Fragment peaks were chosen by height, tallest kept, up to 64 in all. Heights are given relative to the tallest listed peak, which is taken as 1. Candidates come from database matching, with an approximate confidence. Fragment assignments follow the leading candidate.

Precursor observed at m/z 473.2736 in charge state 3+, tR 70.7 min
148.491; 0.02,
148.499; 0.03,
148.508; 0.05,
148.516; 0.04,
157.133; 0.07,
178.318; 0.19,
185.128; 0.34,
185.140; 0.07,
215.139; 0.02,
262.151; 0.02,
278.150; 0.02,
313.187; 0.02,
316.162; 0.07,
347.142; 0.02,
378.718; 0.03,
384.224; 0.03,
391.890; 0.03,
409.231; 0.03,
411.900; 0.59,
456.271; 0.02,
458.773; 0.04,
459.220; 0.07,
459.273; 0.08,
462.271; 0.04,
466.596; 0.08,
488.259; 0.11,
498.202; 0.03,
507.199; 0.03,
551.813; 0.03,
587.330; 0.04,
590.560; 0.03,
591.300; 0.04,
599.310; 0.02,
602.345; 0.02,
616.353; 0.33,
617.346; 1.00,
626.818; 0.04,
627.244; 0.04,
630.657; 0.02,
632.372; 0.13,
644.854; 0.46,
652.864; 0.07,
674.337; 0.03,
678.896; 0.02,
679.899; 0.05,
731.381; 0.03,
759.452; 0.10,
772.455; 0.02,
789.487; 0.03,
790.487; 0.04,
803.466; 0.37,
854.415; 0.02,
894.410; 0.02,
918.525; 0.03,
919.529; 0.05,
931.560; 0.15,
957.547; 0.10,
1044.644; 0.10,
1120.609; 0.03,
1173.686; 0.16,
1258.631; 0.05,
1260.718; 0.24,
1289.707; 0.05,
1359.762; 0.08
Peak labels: y2+ (262.15) | y5+ (632.37) | y10++ (617.35) | y10+++ (411.90) | y11++ (652.86) | z4+ (488.26) | z5+ (616.35) | z6+ (731.38) | z8+ (957.55) | z9+ (1120.61) | z11++ (644.85) | b2+ (185.13) | c4+ (462.27) | c7+ (803.47) | c8+ (931.56) | c9+ (1044.64) | c10+ (1173.69) | c11+ (1260.72) | z11+H+ (1289.71) | a2+ (157.13)
Rank 1: IAPYLIDKIESR
Confidence: likely
Competing matches: IAPYIIDKIESR, unlikely
Observed mass: 1416.799 Da

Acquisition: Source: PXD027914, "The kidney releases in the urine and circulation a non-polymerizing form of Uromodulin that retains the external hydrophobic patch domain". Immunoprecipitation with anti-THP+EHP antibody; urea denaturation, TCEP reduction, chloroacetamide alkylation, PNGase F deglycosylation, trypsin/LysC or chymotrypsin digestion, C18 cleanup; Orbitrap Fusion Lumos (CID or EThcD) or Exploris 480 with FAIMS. The enzyme used for digestion was trypsin. The spectra were recorded with EThcD fragmentation.